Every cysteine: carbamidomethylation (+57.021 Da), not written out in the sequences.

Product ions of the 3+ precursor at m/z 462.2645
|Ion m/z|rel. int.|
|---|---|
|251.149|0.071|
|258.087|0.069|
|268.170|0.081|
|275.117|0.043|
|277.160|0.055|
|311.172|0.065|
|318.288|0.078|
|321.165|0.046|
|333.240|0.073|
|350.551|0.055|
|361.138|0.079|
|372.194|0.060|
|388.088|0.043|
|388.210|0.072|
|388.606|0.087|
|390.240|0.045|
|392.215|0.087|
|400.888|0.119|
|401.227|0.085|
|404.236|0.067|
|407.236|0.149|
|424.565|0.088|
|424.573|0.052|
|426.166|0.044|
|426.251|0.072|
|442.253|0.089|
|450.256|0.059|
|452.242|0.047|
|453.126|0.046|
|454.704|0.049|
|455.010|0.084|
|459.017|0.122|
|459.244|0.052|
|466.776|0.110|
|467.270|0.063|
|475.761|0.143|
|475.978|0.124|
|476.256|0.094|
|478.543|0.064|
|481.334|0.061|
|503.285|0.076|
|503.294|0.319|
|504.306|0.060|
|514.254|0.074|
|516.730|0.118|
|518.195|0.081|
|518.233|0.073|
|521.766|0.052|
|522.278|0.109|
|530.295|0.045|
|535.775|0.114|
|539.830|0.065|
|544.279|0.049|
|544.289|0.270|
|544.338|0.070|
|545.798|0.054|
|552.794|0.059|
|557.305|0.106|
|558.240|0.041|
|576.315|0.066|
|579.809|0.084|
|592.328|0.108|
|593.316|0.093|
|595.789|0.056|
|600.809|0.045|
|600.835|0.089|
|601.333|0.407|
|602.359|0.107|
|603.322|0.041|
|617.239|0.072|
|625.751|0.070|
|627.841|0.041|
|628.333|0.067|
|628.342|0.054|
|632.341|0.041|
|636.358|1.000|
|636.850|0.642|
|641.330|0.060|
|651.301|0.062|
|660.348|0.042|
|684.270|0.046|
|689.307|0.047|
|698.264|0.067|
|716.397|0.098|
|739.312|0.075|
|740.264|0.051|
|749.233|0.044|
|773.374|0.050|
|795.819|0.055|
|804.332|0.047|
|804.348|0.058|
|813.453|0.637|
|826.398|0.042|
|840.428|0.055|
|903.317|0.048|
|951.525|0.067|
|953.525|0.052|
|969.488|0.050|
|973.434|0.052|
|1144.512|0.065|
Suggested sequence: IAIHHPNVAEKR
Posterior probability: 99%
Modified residues: none; Elemental formula: C61H101N21O16; Calculated monoisotopic mass: 1383.7735 Da; Error: -1.3 ppm; Explained intensity: 37%; Bonds covered: 9 of 11; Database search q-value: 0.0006; Protein match: Protease 1 (P15636); Residues: 350-361; Taxon: Achromobacter lyticus; Precursor neutral mass: 1383.772 Da; Termini: one end was not made by the enzyme
Labelled peaks: 311.17 [int(PNV)], 388.21 [int(IHH)], 392.22 [b(7) 2+], 400.89 [y(10) 3+], 407.24 [y(7) 2+], 459.24 [int(AIHH)], 475.76 [y(8) 2+], 503.29 [y(4)], 535.78 [y(9)-NH3 2+], 544.29 [y(9) 2+], 592.33 [y(10)-NH3 2+], 600.84 [y(10) 2+], 602.36 [y(5)], 627.84 [y(11)-NH3 2+], 628.34 [y(11)-NH3 2+ M+1], 636.36 [y(11) 2+], 716.40 [y(6)], 813.45 [y(7)], 953.53 [b(9)]

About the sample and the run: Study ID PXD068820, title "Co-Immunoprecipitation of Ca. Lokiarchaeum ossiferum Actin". Source species: Candidatus Lokiarchaeum ossiferum. Sample conditions: material: formaldehyde-crosslinked cell lysate; treatment: anti-Lokiactin antibody pull-down; extract: immunoprecipitation, on-bead digest. Proteolysis: trypsin. The mass spectrometer used for acquisition was timsTOF HT.